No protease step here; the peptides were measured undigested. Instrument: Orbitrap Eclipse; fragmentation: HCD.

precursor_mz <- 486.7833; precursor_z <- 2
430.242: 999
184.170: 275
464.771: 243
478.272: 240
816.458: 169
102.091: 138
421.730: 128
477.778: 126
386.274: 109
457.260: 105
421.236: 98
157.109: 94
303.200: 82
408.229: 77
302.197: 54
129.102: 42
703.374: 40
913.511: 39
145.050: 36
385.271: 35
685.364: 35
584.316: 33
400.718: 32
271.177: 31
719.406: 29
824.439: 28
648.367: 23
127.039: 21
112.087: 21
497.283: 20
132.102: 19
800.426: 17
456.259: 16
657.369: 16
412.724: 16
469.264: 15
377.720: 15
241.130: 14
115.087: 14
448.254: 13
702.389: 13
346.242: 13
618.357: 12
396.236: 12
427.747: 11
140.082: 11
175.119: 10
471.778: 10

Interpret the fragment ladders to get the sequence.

Precursor m/z 486.7833, charge 2+, neutral mass 971.552 Da.

y ions read from the C-terminal end; the starting point is water plus a proton (19.018):
y1 132.102: +113.084 = L/I
y(n) 648.367: +516.265 = an open gap
y(n) 719.406: +71.039 = A
y(n) 816.458: +97.052 = P
End of the y ladder to MH+: 156.10 = R

b series | from N-terminus | start H+ (1.007):
b(n) 396.236: +395.229 = an open gap
b(n) 497.283: +101.047 = T
b(n) 584.316: +87.033 = S
b(n) 685.364: +101.048 = T
Delta (MH+ - H2O - last b): 269.18 = a gap, perhaps L/I + R

b 396.236 plus y 648.367 differs from the neutral mass plus two protons by 71.04 = A
b 685.364 plus y 132.102 differs from the neutral mass plus two protons by 156.10 = R

Answer: the peptide is RPAATSTRL, with calculated mass 971.551 Da. The masses do not tell L from I, so that choice is not read from the ladders.

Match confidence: confident, 99%
Interpreted peaks: immonium R-NH3 (112.087); y1 (132.102); y2-NH3 (271.177); b4 (396.236); b8-NH3++ (412.724); b8++ (421.236); p-H2O++ (477.778); p-NH3++ (478.272); b5 (497.283); b6 (584.316); y6 (648.367); a7 (657.369); b7 (685.364); y7 (719.406); y8 (816.458); b8-NH3 (824.439)